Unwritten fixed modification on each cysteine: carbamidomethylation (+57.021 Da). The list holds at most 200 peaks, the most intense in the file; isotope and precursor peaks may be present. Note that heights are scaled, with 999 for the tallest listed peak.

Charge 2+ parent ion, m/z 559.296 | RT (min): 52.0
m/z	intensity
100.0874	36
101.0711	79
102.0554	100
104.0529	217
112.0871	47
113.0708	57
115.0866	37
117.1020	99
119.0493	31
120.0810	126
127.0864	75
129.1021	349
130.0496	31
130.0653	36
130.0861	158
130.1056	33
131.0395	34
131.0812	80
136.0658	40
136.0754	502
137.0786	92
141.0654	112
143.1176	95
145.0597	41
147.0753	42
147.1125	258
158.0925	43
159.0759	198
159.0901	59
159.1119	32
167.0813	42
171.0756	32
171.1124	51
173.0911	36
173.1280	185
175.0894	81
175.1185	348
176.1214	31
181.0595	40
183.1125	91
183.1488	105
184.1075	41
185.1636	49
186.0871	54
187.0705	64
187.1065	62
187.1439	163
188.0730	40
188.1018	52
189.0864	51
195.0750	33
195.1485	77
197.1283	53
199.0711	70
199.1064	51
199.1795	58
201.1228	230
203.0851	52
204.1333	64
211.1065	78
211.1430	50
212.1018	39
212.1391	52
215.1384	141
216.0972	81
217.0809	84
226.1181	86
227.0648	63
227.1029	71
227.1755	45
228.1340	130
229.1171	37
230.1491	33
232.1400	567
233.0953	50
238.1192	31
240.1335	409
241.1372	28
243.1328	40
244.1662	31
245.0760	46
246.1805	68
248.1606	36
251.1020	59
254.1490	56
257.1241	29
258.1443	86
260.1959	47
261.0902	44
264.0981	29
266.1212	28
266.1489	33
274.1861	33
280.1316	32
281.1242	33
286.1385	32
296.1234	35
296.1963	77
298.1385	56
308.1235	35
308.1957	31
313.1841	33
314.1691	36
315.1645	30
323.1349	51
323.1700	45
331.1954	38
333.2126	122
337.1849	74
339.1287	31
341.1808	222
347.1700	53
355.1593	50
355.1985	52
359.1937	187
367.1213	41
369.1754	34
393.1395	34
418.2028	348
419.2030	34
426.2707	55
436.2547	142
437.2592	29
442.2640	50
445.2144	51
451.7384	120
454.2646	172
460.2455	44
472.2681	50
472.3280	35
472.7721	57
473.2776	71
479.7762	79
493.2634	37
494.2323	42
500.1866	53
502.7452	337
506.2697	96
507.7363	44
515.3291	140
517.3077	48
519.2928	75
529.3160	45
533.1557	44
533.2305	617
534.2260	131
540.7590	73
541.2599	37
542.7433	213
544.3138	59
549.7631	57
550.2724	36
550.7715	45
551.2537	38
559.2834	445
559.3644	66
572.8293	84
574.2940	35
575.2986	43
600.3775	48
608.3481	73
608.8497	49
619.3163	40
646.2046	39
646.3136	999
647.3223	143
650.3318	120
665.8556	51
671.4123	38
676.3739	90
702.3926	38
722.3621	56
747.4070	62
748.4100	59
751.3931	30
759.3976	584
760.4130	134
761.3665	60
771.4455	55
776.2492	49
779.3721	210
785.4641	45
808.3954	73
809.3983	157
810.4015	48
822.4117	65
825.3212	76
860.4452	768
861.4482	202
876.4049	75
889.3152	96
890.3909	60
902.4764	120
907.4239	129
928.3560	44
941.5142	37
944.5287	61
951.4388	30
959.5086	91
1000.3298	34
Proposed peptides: {"GTVTLIDADGR": "99%"}
Molecular formula: C46H80N14O18
Bond coverage: 9 of 10
Order not shown by the fragments: G1-T2
Labelled peaks: imm(R-NH3) = 112.09, a2 = 131.08, b2-H2O = 141.07, y1-NH3 = 158.09, b2 = 159.08, int(TV-CO) = 173.13, y1 = 175.12, y1 M+1 = 176.12, int(TV-H2O) = 183.11, int(DA) = 187.07, int(TL-CO) = 187.14, int(TL-H2O) = 197.13, int(LI-CO) = 199.18, int(TV) = 201.12, int(TL) = 215.14, int(LI) = 227.18, int(ID) = 229.12, a3 = 230.15, y2 = 232.14, b3-H2O = 240.13, b3-H2O M+1 = 241.14, b3 = 258.14, a4 = 331.20, b4-H2O = 341.18, y3 = 347.17, b4 = 359.19, y4 = 418.20, y4 M+1 = 419.20, b5-H2O = 454.26, y5 = 533.23, y6 = 646.31, y6 M+1 = 647.32, y7 = 759.40, y8 = 860.45, y8 M+1 = 861.45, y9 = 959.51

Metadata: organism=Marchantia polymorpha. Conditions of this sample: run type: fraction series; material: thallus with rhizoids; pooled conditions: Tak-1, Tak-2, Mpfer-1, Mpmri-1; extract: strong cation exchange fractionation; fraction: SCX fraction 5. Proteolysis was carried out with trypsin. The instrument in this experiment was Q Exactive Plus; ions were fragmented by HCD.